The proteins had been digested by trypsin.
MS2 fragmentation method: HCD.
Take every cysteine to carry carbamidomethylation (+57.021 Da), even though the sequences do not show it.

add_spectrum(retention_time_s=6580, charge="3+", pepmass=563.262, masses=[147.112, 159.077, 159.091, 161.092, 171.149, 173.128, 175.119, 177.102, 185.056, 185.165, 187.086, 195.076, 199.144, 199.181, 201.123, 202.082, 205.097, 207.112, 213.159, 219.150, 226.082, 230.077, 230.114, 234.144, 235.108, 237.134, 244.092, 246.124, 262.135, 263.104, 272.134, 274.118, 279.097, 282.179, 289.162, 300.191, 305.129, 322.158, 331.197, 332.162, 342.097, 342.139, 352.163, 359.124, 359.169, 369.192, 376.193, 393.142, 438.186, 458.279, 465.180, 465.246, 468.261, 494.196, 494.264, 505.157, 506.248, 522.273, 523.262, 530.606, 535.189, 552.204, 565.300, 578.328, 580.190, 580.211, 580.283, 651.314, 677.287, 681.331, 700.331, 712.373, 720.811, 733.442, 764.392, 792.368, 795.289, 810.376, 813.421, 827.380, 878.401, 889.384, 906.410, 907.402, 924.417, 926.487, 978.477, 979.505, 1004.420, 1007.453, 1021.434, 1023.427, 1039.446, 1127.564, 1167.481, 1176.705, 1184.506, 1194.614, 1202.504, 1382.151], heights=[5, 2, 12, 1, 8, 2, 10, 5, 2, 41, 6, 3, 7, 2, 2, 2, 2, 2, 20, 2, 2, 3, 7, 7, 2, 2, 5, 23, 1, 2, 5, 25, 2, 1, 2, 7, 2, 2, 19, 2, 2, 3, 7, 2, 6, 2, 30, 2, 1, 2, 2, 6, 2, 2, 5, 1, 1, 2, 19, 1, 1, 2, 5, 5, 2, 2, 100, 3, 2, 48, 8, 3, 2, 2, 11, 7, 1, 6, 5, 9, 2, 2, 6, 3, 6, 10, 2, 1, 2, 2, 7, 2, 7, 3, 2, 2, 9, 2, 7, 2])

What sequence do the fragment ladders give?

With a charge of 3+, the precursor at m/z 563.262 amounts to 1686.764 Da as a neutral molecule.

y series, C-terminal end first, starting from the mass of water plus a proton (19.018):
y1 175.119: +156.101 = R
y2 289.162: +114.043 = N
y3 376.193: +87.031 = S
y4 523.262: +147.069 = F
y5 580.283: +57.021 = G
y6 681.331: +101.048 = T
y7 810.376: +129.045 = E
y8 924.417: +114.041 = N
y9 1039.446: +115.029 = D
y10 1202.504: +163.058 = Y
Last y ion to whole peptide (MH+): 485.27 = a gap that this step does not resolve

From the N-terminus, the b series, with one proton (1.007) as its origin:
b2 213.159: +212.152 = a gap that may be L/I + V (this step gives no order)
b3 300.191: +87.032 = S
b 878.401: +578.210 = a gap that this step does not resolve
b 1007.453: +129.052 = E

Joining the ladders at b 300.191 and y 1202.504: 186.08 = W

These steps get as far as [212.152 Da]SWYDNETGFSNR, leaving the gaps open.

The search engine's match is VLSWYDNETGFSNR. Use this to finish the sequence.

VL accounts for the 212.152 gap (calc. 212.152).
Total: 1686.764 Da calculated, 1686.764 Da from the precursor.

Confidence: 99%
Annotated peaks:
159.077: TG internal
159.091: immonium W
173.128: LS-CO internal
175.119: y1
177.102: GF-CO internal
185.165: a2
201.123: LS internal
202.082: SN internal
205.097: GF internal
207.112: FS-CO internal
213.159: b2
226.082: NE-H2O internal
230.077: DN internal
235.108: FS internal
244.092: NE internal
246.124: SW-CO internal
262.135: y4++
272.134: y2-NH3
274.118: SW internal
279.097: YD internal
282.179: b3-H2O
289.162: y2
300.191: b3
332.162: y6-H2O++
359.169: y3-NH3
376.193: y3
393.142: YDN internal
465.180: WYD internal
468.261: b4-H2O
523.262: y4
552.204: SWYD internal
580.283: y5
681.331: y6
792.368: y7-H2O
810.376: y7
878.401: b7
906.410: y8-H2O
924.417: y8
1007.453: b8
1021.434: y9-H2O
1039.446: y9
1184.506: y10-H2O
1202.504: y10
Further peaks fit a co-eluting peptide: VHDLIGEVDFAYPSK (3+, m/z 563.95): y1 147.112, y2 234.144, b2 237.134, y3 331.197, b3 352.163, b4 465.246, y4 494.264, y5 565.300, b5 578.328, b7 764.392